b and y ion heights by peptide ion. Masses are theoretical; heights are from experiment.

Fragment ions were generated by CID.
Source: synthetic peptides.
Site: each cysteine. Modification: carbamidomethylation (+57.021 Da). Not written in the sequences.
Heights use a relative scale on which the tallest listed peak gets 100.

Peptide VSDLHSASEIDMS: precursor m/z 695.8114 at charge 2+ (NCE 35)
237.090 6 y2+
352.117 6 y3+
415.219 4 b4+
463.714 2 b9++
465.201 8 y4+
520.256 8 b10++
545.248 8 y10++
552.278 6 b5+
577.770 100 b11++
594.244 28 y5+
602.761 4 y11++
639.310 68 b6+
643.290 96 b12++
646.277 4 y12++
681.276 6 y6+
710.347 6 b7+
752.313 8 y7+
797.379 6 b8+
839.345 45 y8+
926.421 23 b9+
976.404 4 y9+
1039.505 47 b10+
1154.532 36 b11+
1204.515 2 y11+

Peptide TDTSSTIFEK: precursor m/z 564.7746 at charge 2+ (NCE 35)
217.082 27 b2+
276.155 4 y2+
318.130 8 b3+
319.181 1 y5++
405.162 4 b4+
423.224 20 y3+
456.737 10 y8++
492.194 4 b5+
514.251 1 y9++
536.308 10 y4+
593.241 2 b6+
637.356 15 y5+
706.325 8 b7+
724.388 34 y6+
811.420 41 y7+
853.394 2 b8+
912.467 100 y8+
982.436 5 b9+
1027.494 3 y9+

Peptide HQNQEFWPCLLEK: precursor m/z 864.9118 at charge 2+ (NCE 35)
266.125 4 b2+
276.155 6 y2+
380.168 1 b3+
389.239 8 y3+
392.672 3 b6++
473.247 3 y7++
485.712 5 b7++
502.324 6 y4+
508.226 8 b4+
534.238 3 b8++
546.781 3 y8++
611.302 5 y9++
614.254 6 b9++
637.269 14 b5+
662.354 13 y5+
670.796 5 b10++
675.332 16 y10++
727.338 9 b11++
732.353 8 y11++
759.407 100 y6+
784.337 29 b6+
791.859 12 b12++
796.382 12 y12++
945.486 31 y7+
970.417 64 b7+
1067.469 4 b8+
1092.555 18 y8+
1221.597 10 y9+
1227.500 3 b9+
1340.584 12 b10+
1349.656 6 y10+
1453.668 9 b11+
1463.699 32 y11+
1582.711 10 b12+
1591.757 4 y12+

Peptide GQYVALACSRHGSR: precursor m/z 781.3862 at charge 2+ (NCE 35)
319.172 14 y3+
349.151 50 b3+
448.219 7 b4+
456.231 93 y4+
519.256 21 b5+
557.780 21 y10++
607.315 21 y11++
612.332 14 y5+
632.340 21 b6+
688.846 21 y12++
694.330 29 b13++
699.365 21 y6+
703.377 50 b7+
752.875 36 y13++
859.395 14 y7+
930.432 21 y8+
1043.516 7 y9+
1106.541 100 b10+
1114.553 14 y10+
1243.600 21 b11+
1300.621 14 b12+
1387.654 43 b13+

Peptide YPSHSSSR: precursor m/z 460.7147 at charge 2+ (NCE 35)
175.119 5 y1+
243.111 1 b4++
261.123 17 b2+
262.151 5 y2+
287.141 18 y5++
330.143 39 b6++
348.155 6 b3+
349.183 8 y3+
373.659 2 b7++
379.183 100 y7++
436.215 27 y4+
485.214 6 b4+
572.246 2 b5+
573.274 26 y5+
659.278 3 b6+
660.306 51 y6+
746.310 3 b7+
757.359 8 y7+

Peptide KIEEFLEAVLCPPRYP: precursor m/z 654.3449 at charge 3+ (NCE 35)
242.186 1 b2+
279.134 3 y2+
315.174 26 y5++
371.229 1 b3+
395.189 11 y6++
435.235 1 y3+
445.237 1 b7++
451.731 9 y7++
480.755 6 b8++
500.271 4 b4+
501.266 4 y8++
530.290 28 b9++
532.288 15 y4+
536.784 3 y9++
586.832 42 b10++
601.305 6 y10++
629.341 100 y5+
647.340 2 b5+
657.847 1 y11++
666.847 23 b11++
715.373 4 b12++
760.424 2 b6+
789.371 36 y6+
795.903 2 y13++
841.950 18 b14++
860.424 2 y14++
889.467 3 b7+
902.455 11 y7+
916.966 2 y15++
923.482 34 b15++
960.504 6 b8+
1001.524 1 y8+
1059.572 14 b9+
1172.656 6 b10+
1332.687 8 b11+

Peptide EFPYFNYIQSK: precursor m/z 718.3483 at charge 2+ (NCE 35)
234.145 2 y2+
277.118 2 b2+
362.203 4 y3+
475.287 5 y4+
580.293 100 y9++
638.351 9 y5+
684.303 1 b5+
752.394 12 y6+
899.462 8 y7+
1062.526 2 y8+
1074.493 1 b8+
1159.578 15 y9+

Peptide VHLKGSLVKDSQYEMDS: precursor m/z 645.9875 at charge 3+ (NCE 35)
221.077 5 y2+
237.135 3 b2+
350.219 4 b3+
352.117 5 y3+
417.763 3 b8++
481.160 3 y4+
481.811 5 b9++
539.324 6 b10++
551.721 1 y9++
582.840 4 b11++
601.256 5 y10++
622.367 4 b6+
728.401 30 b13++
735.451 1 b7+
792.923 84 b14++
793.872 13 y14++
834.520 6 b8+
850.414 12 y15++
858.443 100 b15++
859.314 21 y7+
915.956 61 b16++

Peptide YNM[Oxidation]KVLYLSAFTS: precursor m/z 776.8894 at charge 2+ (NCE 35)
278.114 2 b2+
354.166 7 y3+
425.149 7 b3+
464.733 1 b7++
512.235 21 y5+
521.276 3 b8++
553.244 8 b4+
564.819 7 y10++
600.310 14 b10++
625.319 25 y6+
638.336 6 y11++
652.312 18 b5+
673.844 39 b11++
695.358 14 y12++
724.368 76 b12++
765.396 37 b6+
788.383 19 y7+
901.467 16 y8+
928.460 46 b7+
1000.535 4 y9+
1041.544 100 b8+
1128.576 33 b9+
1199.613 23 b10+
1275.665 5 y11+
1346.681 16 b11+

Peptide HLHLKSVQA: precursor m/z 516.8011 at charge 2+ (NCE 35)
218.114 5 y2+
251.150 22 b2+
315.198 3 b5++
317.182 1 y3+
358.714 2 b6++
388.209 3 b3+
391.730 6 y7++
408.248 5 b7++
448.272 11 y8++
472.277 100 b8++
501.293 9 b4+
532.309 4 y5+
629.388 5 b5+
645.393 6 y6+
716.420 2 b6+
782.452 33 y7+
815.489 6 b7+
895.536 2 y8+